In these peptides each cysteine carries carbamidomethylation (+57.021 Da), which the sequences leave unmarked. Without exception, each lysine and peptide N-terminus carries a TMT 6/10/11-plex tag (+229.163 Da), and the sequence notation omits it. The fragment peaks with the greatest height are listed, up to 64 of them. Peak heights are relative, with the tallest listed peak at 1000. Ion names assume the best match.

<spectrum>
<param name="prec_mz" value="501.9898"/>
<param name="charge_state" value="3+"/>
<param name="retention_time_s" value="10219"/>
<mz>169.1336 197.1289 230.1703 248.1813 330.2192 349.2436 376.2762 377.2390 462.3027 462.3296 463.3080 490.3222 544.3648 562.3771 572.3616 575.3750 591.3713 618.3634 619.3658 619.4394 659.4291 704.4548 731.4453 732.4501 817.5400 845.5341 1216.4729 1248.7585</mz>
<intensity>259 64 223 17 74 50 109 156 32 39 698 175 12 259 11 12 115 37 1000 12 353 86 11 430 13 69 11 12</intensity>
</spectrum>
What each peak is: 376.2762 = y1 | 463.3080 = y2 | 562.3771 = y3 | 659.4291 = y4 | 330.2192 = y4^2+ | 377.2390 = b1 | 490.3222 = b2 | 619.3658 = b3 | 732.4501 = b4 | 845.5341 = b5 | 544.3648 = y3-H2O | 349.2436 = a1 | 462.3296 = a2 | 591.3713 = a3 | 704.4548 = a4 | 817.5400 = a5 | 169.1336 = internal PV-CO | 197.1289 = internal PV | 230.1703 = whole tag
Best hit: FLELLPVSK (confidence 99%)
Modified residues: only the fixed ones | Theoretical neutral mass: 1502.9478 Da | Bonds covered: 8 of 8 | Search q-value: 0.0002 | From protein: Mediator of RNA polymerase II transcription subunit 23 (MED23, Q9ULK4) | Protein positions: 974-982 | Organism: Homo sapiens | Neutral mass: 1502.948 Da | Stretches of unproven order: none

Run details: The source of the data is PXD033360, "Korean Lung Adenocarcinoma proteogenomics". The sample analysed here came from Homo sapiens. Conditions of this sample: material: lung tissue; clinical group: never-smoker lung adenocarcinoma without EGFR or ALK alteration; extract: tryptic peptides, high-pH reversed-phase fraction, global proteome; fraction: 3. The digestion used trypsin. The peptide ions were fragmented by HCD; the mass spectrometer was Q Exactive.